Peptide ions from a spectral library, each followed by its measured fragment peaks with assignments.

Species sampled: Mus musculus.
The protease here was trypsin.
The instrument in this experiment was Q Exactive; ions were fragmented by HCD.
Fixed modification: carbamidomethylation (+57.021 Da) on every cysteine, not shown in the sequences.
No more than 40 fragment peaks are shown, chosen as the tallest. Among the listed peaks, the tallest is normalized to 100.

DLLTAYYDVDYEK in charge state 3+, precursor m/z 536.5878
mz: 115.09, int: 7.2; mz: 120.08, int: 100.0; mz: 129.10, int: 16.9 = y(1)-H2O; mz: 130.09, int: 6.8 = y(1)-NH3; mz: 136.08, int: 44.9 = immonium Y; mz: 143.08, int: 8.9;
mz: 143.12, int: 4.7; mz: 147.11, int: 12.9 = y(1); mz: 157.13, int: 8.9; mz: 159.09, int: 4.6; mz: 171.11, int: 5.2; mz: 175.12, int: 5.5;
mz: 183.15, int: 7.3; mz: 185.13, int: 6.1; mz: 191.12, int: 27.9; mz: 201.12, int: 20.8 = a(2); mz: 218.15, int: 4.8; mz: 219.11, int: 14.2;
mz: 229.12, int: 7.3 = b(2); mz: 232.14, int: 5.7; mz: 270.18, int: 4.7; mz: 299.06, int: 10.2; mz: 418.22, int: 5.5; mz: 439.22, int: 5.9 = y(3);
mz: 554.25, int: 10.9 = y(4); mz: 566.29, int: 5.0; mz: 577.31, int: 5.7; mz: 641.83, int: 10.9; mz: 653.31, int: 6.9 = y(5); mz: 698.37, int: 7.3;
mz: 733.89, int: 14.7; mz: 736.35, int: 7.8; mz: 737.36, int: 15.7; mz: 768.34, int: 13.7 = y(6); mz: 769.41, int: 4.6; mz: 851.38, int: 13.8;
mz: 852.38, int: 40.4; mz: 871.40, int: 9.3; mz: 923.42, int: 17.0; mz: 931.40, int: 6.5 = y(7)
Conf.: 0.99

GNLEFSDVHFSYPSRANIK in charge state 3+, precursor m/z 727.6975
mz: 155.05, int: 16.9 = b(2)-NH3; mz: 172.07, int: 69.3 = b(2); mz: 183.11, int: 5.7; mz: 197.13, int: 5.9; mz: 202.08, int: 5.2; mz: 215.14, int: 9.3 = int(LE-CO);
mz: 240.13, int: 30.7; mz: 243.13, int: 15.6 = int(LE); mz: 257.16, int: 6.9 = a(3); mz: 285.16, int: 22.7 = b(3); mz: 369.18, int: 15.3; mz: 393.23, int: 6.2 = y(7)^2;
mz: 397.17, int: 9.2 = b(4)-NH3; mz: 414.20, int: 6.5 = b(4); mz: 558.27, int: 6.2; mz: 586.26, int: 10.8; mz: 590.30, int: 5.3; mz: 591.82, int: 7.7 = y(10)^2;
mz: 660.35, int: 25.3 = y(11)^2; mz: 671.02, int: 5.8; mz: 709.88, int: 23.6 = y(12)^2; mz: 715.31, int: 5.5; mz: 716.01, int: 4.8; mz: 733.33, int: 6.1;
mz: 767.39, int: 9.9 = y(13)^2; mz: 785.47, int: 30.6 = y(7); mz: 810.91, int: 41.9 = y(14)^2; mz: 820.38, int: 5.4; mz: 875.44, int: 7.8 = y(15)-H2O^2; mz: 875.93, int: 13.5 = y(15)-NH3^2;
mz: 884.45, int: 100.0 = y(15)^2; mz: 939.96, int: 17.0 = y(16)-H2O^2; mz: 940.46, int: 23.5 = y(16)-NH3^2; mz: 948.54, int: 12.4; mz: 948.97, int: 53.1 = y(16)^2; mz: 1005.51, int: 21.5 = y(17)^2;
mz: 1018.53, int: 5.1 = y(9)-NH3; mz: 1035.56, int: 29.9 = y(9); mz: 1182.63, int: 26.3 = y(10); mz: 1319.69, int: 10.0 = y(11)
Conf.: 0.99